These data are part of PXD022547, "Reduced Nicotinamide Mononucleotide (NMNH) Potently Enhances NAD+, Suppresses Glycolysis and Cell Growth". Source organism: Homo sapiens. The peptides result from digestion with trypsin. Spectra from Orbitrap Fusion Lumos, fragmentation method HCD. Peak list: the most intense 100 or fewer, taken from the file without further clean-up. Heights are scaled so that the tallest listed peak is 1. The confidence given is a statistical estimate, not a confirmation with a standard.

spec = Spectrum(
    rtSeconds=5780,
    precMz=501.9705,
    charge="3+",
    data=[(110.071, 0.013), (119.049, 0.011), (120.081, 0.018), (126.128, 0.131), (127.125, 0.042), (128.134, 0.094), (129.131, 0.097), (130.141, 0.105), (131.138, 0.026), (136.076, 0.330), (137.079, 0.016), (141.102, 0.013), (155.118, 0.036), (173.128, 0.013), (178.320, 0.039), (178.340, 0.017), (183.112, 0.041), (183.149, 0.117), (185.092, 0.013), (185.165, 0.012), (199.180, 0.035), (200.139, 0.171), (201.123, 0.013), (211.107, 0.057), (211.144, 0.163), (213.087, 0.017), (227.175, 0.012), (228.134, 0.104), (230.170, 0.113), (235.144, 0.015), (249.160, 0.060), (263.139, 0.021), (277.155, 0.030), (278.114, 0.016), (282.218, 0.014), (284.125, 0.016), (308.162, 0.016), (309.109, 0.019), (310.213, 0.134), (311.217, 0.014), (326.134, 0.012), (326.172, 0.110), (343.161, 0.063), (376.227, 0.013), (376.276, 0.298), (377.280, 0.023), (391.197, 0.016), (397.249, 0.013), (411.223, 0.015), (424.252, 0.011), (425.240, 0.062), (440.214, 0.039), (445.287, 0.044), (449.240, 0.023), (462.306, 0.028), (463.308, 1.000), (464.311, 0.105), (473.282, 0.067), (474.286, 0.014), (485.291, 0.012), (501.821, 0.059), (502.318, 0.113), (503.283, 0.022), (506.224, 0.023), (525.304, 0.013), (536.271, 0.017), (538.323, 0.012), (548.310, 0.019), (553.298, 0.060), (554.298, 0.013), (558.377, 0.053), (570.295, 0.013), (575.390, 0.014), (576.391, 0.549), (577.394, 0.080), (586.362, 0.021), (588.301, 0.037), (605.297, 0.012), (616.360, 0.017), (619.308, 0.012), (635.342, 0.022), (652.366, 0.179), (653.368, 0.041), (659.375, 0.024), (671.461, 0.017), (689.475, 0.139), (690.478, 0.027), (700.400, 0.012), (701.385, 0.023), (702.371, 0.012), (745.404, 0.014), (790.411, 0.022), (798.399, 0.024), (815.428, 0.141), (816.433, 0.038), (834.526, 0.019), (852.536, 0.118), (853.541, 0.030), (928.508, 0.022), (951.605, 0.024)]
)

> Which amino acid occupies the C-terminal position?
The residue is lysine (K).

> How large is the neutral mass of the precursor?
That works out to 1502.890 Da: (m/z − 1.00728) × 3.

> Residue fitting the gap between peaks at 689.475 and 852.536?
The step is 163.061; tyrosine (Y) has residue mass 163.063 and matches it.

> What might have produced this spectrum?
NLDPLVYLLSK(tmt)
Reliability: very high, 99%

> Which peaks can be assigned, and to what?
- tag reporter, 126.128
- tag reporter, 127.125
- tag reporter, 128.134
- tag reporter, 129.131
- tag reporter, 130.141
- tag reporter, 131.138
- imm Y, 136.076
- imm Y M+1, 137.079
- internal LS-CO, 173.128
- internal LS-H2O, 183.112
- internal PL-CO, 183.149
- internal DP-CO, 185.092
- internal LL-CO, 199.180
- a2, 200.139
- internal LS, 201.123
- b2-NH3, 211.107
- internal PL, 211.144
- internal DP, 213.087
- internal LL, 227.175
- b2, 228.134
- cleaved tag, 230.170
- internal VY-CO, 235.144
- internal YL-CO, 249.160
- internal VY, 263.139
- internal YL, 277.155
- internal PLV, 310.213
- internal PLV M+1, 311.217
- b3-NH3, 326.134
- internal LDP, 326.172
- b3, 343.161
- y1, 376.276
- y1 M+1, 377.280
- internal DPLV, 425.240
- b4, 440.214
- y2, 463.308
- y2 M+1, 464.311
- a5, 525.304
- b5-NH3, 536.271
- b5, 553.298
- b5 M+1, 554.298
- y3-H2O, 558.377
- y3, 576.391
- y3 M+1, 577.394
- internal PLVYL, 586.362
- b6-NH3, 635.342
- b6, 652.366
- b6 M+1, 653.368
- y4-H2O, 671.461
- y4, 689.475
- y4 M+1, 690.478
- b7-NH3, 798.399
- b7, 815.428
- b7 M+1, 816.433
- y5-H2O, 834.526
- y5, 852.536
- y5 M+1, 853.541
- b8, 928.508
- y6, 951.605

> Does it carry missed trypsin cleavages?
No missed cleavages.

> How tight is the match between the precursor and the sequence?
Taking 501.9710 as the calculated m/z, the error equals -1.0 ppm.

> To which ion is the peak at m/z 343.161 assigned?
Assignment for m/z 343.161: b3, i.e. the first 3 residues (NLD), charge 1+.

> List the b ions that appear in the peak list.
b2, b3, b4, b5, b6, b7 and b8.